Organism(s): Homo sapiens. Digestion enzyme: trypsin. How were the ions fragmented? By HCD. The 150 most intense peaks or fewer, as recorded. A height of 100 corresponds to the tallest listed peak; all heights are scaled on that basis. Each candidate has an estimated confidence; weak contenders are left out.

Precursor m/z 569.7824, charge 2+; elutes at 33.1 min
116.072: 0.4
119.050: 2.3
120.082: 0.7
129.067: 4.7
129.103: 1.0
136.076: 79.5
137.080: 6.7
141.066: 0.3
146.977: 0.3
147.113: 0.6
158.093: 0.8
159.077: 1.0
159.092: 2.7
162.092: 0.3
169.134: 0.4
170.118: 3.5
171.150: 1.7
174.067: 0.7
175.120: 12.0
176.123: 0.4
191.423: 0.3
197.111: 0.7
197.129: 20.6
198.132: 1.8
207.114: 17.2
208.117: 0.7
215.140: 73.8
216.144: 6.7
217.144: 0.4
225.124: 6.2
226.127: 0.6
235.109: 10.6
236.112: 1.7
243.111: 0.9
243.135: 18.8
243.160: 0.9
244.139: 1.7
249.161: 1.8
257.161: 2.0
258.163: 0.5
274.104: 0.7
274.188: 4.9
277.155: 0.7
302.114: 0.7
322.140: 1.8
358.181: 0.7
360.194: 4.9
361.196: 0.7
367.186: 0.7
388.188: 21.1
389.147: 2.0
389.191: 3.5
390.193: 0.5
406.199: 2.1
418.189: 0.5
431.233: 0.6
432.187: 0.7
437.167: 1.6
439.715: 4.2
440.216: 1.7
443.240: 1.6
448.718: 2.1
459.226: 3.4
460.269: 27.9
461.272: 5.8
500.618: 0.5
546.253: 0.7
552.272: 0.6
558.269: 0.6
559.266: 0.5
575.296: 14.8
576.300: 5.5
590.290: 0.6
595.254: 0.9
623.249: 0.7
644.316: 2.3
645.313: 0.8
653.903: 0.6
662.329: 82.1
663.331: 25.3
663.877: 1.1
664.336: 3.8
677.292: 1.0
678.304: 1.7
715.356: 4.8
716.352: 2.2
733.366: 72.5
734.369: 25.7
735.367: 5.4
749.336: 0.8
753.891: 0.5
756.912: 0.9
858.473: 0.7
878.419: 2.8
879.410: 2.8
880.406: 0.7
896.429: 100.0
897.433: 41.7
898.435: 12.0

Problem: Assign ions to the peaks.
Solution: 175.120: y1 +R, 274.188: y2 +V, 460.269: y3 +W, 575.296: y4 +D, 662.329: y5 +S, 733.366: y6 +A, 367.186: y6^2, 896.429: y7 +Y, 448.718: y7^2, 243.135: b2 +Q[+0.9840]I, 406.199: b3 +Y, 158.093: y1-NH3, 257.161: y2-NH3, 443.240: y3-NH3, 558.269: y4-NH3, 644.316: y5-H2O, 715.356: y6-H2O, 358.181: y6-H2O^2, 878.419: y7-H2O, 879.410: y7-NH3, 439.715: y7-H2O^2, 225.124: b2-H2O, 388.188: b3-H2O, 459.226: b4-H2O, 546.253: b5-H2O, 215.140: a2, 141.066: int(AS-H2O), 159.077: int(AS), 207.114: int(YA-CO), 235.109: int(YA), 249.161: int(IY-CO), 274.104: int(ASD), 277.155: int(IY), 302.114: int(DW), 322.140: int(YAS), 389.147: int(SDW), 437.167: int(YASD), 136.076: imm Y, 159.092: imm W, 137.080: imm Y+i, 176.123: y1+i, 208.117: int(YA-CO)+i, 216.144: a2+i, 226.127: b2-H2O+i, 236.112: int(YA)+i, 244.139: b2+i, 258.163: y2-NH3+i, 389.191: b3-H2O+i, 390.193: b3-H2O+2i, 440.216: y7-H2O^2+i, 461.272: y3+i, 576.300: y4+i, 663.331: y5+i, 664.336: y5+2i, 716.352: y6-H2O+i, 734.369: y6+i, 735.367: y6+2i, 880.406: y7-NH3+i, 897.433: y7+i, 898.435: y7+2i

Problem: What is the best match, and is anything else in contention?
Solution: Q[+0.9840]IYASDWVR - confident, 99%

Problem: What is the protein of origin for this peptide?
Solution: LIM/homeobox protein Lhx6 (LHX6, Q9UPM6), residues 137 to 145.

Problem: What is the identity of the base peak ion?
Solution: Identity of m/z 896.429: y7 - the last 7 residues (YASDWVR), charge 1+.

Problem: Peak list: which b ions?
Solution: b2 and b3.

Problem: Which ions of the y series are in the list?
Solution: y1, y2, y3, y4, y5, y6 and y7.